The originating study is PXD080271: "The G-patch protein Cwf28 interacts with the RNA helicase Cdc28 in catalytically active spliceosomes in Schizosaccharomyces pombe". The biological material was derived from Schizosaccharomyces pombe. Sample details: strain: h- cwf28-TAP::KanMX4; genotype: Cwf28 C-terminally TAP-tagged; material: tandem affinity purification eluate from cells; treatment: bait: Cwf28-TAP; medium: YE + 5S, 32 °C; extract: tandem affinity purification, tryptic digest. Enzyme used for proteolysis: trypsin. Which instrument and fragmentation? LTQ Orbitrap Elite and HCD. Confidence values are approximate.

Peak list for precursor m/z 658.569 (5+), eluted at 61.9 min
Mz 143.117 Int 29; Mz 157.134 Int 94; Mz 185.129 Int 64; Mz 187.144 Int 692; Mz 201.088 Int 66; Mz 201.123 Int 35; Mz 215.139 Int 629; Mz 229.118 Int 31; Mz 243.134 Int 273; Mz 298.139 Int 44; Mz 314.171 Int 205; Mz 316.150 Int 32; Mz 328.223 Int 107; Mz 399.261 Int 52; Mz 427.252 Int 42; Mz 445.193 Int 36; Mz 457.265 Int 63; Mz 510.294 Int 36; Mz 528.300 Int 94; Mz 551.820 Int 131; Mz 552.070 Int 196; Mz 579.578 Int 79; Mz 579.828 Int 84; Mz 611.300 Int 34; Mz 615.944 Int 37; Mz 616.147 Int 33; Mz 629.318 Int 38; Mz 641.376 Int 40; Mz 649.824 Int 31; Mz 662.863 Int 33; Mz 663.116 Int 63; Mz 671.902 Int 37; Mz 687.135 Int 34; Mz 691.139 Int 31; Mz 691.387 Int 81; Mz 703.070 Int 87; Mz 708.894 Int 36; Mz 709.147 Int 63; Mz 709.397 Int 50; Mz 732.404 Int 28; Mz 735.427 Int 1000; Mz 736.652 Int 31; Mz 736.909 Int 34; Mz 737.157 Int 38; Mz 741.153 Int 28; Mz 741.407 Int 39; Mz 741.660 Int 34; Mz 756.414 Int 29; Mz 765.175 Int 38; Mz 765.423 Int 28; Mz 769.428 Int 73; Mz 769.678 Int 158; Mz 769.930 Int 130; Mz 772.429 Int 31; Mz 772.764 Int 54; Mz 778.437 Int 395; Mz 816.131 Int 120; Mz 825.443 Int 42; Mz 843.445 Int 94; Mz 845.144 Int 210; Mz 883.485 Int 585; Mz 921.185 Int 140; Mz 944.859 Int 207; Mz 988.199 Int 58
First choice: TLLEAIDSIEPPARPTDKPLRLPLQDVYK, probability 0.90
Bond coverage: 10 of 28
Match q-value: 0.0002
Stretches of unproven order: T1-L2, P12-K29
Fragment annotation: 703.070 y(18)^3+ | 735.427 y(19)^3+ | 778.437 y(20)^3+ | 816.131 y(21)^3+ | 845.144 y(22)^3+ | 883.485 y(23)^3+ | 921.185 y(24)^3+ | 944.859 y(25)^3+ | 215.139 b(2) | 328.223 b(3) | 457.265 b(4) | 528.300 b(5) | 756.414 b(7) | 843.445 b(8) | 510.294 b(5)-18 | 825.443 b(8)-18 | 187.144 a(2) | 157.134 int(AI-28) | 185.129 int(AI) | 201.088 int(EA) | 201.123 int(SI) | 229.118 int(ID) | 243.134 int(LE) | 298.139 int(IDS-18) | 314.171 int(LEA) | 316.150 int(IDS) | 427.252 int(LLEA) | 445.193 int(DSIE)